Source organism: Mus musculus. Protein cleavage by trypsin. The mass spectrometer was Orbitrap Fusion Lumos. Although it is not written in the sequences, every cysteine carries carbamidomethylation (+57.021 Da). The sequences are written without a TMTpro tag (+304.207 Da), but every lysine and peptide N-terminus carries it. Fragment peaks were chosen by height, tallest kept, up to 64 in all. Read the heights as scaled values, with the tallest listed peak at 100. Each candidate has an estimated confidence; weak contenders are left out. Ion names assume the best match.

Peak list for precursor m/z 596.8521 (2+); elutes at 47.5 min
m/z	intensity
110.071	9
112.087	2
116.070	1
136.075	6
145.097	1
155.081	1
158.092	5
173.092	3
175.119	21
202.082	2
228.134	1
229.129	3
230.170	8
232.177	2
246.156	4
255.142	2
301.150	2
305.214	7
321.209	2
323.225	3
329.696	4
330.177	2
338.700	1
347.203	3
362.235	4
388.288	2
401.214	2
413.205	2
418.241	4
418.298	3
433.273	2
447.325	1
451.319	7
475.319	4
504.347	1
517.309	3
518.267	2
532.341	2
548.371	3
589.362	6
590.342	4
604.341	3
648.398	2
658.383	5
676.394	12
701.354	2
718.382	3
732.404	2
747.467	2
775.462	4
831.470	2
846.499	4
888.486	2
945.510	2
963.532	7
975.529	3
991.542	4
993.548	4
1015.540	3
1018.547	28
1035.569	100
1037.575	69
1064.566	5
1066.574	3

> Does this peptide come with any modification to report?
Modifications to report: none.

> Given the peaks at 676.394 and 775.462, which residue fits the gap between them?
The residue matching the gap of 99.068 is valine (V), residue mass 99.068.

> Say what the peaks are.
y1 175.119, y2 246.156, y3 347.203, y4 418.241, y5 517.309, y6 604.341, y7 718.382, y8 831.470, b1 362.235, b2 475.319, b3 589.362, b4 676.394, b5 775.462, b6 846.499, y1-NH3 158.092, y2-NH3 229.129, y3-NH3 330.177, y4-NH3 401.214, y7-NH3 701.354, b4-H2O 658.383, a2 447.325, a4 648.398, a5 747.467, internal NSV 301.150, imm(R-NH3) 112.087, intact tag 305.214

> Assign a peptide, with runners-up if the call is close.
GLNSVATAR
ID confidence: firm, 99%
Alternatives: none in contention

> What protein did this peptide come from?
Epoxide hydrolase 1 (Ephx1, Q9D379), residues 198 to 206.

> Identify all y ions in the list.
y1, y2, y3, y4, y5, y6, y7 and y8.